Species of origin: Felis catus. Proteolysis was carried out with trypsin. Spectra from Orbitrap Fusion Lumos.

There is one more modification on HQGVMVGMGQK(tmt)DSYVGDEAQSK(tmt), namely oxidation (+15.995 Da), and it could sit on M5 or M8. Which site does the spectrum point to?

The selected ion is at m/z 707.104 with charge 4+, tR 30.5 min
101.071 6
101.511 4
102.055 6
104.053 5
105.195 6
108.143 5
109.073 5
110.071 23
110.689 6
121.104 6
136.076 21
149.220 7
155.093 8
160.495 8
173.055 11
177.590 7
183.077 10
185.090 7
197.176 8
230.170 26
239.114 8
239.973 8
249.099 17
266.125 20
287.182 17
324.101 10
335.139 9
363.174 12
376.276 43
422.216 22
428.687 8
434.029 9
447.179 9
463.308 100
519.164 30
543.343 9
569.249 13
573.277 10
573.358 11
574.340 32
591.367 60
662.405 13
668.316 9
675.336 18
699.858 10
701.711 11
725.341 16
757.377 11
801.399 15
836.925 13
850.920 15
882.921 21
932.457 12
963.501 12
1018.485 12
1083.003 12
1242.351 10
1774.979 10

Ion evidence (b7++ at 363.174, b5+ at 569.249 and b7+ at 725.341) fits M5, not M8. The modification is on M5: HQGVM(ox)VGMGQK(tmt)DSYVGDEAQSK(tmt).

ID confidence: 0.99
Interpreted peaks: immonium Q = 101.071; immonium E = 102.055; immonium M = 104.053; immonium H = 110.071; immonium Y = 136.076; int(GD) = 173.055; intact tag = 230.170; b2-NH3+ = 249.099; b2+ = 266.125; y3-H2O++ = 287.182; b7++ = 363.174; y1+ = 376.276; b4+ = 422.216; y2+ = 463.308; int(GQK(tmt)) = 543.343; b5+ = 569.249; y3-H2O+ = 573.358; y3-NH3+ = 574.340; y3+ = 591.367; y4+ = 662.405; b6+ = 668.316; b11++ = 699.858; b7+ = 725.341; b12++ = 757.377; y7+ = 963.501